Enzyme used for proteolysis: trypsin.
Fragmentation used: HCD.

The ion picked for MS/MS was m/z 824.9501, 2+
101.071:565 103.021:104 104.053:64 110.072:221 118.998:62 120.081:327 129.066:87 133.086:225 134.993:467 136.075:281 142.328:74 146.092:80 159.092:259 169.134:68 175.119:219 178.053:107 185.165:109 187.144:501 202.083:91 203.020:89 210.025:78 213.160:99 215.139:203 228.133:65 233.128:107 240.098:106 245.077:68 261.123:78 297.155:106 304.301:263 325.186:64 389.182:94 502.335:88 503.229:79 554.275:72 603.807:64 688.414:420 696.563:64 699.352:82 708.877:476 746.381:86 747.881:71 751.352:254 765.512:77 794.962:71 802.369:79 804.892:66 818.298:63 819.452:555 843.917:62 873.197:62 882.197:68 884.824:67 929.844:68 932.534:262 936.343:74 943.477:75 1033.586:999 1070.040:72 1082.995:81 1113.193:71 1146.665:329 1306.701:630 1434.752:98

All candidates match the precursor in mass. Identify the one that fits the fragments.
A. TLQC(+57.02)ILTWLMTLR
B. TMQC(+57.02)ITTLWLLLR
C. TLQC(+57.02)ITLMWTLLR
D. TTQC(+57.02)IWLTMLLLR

Which one? C, TLQC(+57.02)ITLMWTLLR. Compare the matched b and y ions: 8 for A, 1 for B, 11 for C and 1 for D.

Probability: 99%
Marked peaks: 175.119 -> y1 +R, 502.335 -> y4 +TLL, 688.414 -> y5 +W, 819.452 -> y6 +M, 932.534 -> y7 +L, 1033.586 -> y8 +T, 1146.665 -> y9 +I, 1306.701 -> y10 +C(+57.02), 1434.752 -> y11 +Q, 215.139 -> b2 +TL, 503.229 -> b4 +QC(+57.02), 708.877 -> y11-H2O++, 325.186 -> b3-H2O, 699.352 -> b6-H2O, 943.477 -> b8-H2O, 187.144 -> a2, 101.071 -> imm(Q), 104.053 -> imm(M), 159.092 -> imm(W)